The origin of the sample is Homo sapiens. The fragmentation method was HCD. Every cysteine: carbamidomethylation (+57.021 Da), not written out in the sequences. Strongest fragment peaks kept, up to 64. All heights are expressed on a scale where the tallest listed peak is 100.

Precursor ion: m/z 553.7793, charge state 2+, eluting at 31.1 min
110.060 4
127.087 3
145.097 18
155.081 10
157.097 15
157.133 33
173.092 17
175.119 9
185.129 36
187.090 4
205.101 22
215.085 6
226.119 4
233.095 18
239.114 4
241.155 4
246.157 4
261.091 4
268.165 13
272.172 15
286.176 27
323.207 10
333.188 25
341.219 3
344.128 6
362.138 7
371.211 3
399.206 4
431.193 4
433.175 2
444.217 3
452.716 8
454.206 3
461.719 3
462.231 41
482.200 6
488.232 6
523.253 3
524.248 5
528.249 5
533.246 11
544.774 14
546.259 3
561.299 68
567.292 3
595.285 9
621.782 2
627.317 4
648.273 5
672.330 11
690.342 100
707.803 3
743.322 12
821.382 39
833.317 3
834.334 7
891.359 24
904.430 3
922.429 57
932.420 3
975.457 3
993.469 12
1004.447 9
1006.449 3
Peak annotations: int. AT-CO 145.097 | int. AT-H2O 155.081 | a2 157.133 | int. AT 173.092 | y1 175.119 | b2 185.129 | int. TM-CO 205.101 | int. TM-H2O 215.085 | int. TM 233.095 | y2 246.157 | int. ME 261.091 | b3-H2O 268.165 | b3 286.176 | y3 333.188 | int. TME-H2O 344.128 | int. TME 362.138 | b4-H2O 399.206 | int. ATME 433.175 | y4-H2O 444.217 | y8-H2O^2+ 452.716 | y8^2+ 461.719 | y4 462.231 | y9-H2O^2+ 488.232 | b5-H2O 528.249 | precursor-H2O^2+ 544.774 | b5 546.259 | y5 561.299 | b6-H2O 627.317 | y6-H2O 672.330 | y6 690.342 | y7 821.382 | y8 922.429 | y9-H2O 975.457 | y9 993.469
ID: LATMEVESAR, firm
Modified residues: none
Theoretical neutral mass: 1105.5438 Da
Precursor error: +0.3 ppm
Protein match: Sorting nexin-15 (SNX15, Q9NRS6)
Protein positions: 234-243
Measured neutral mass: 1105.544 Da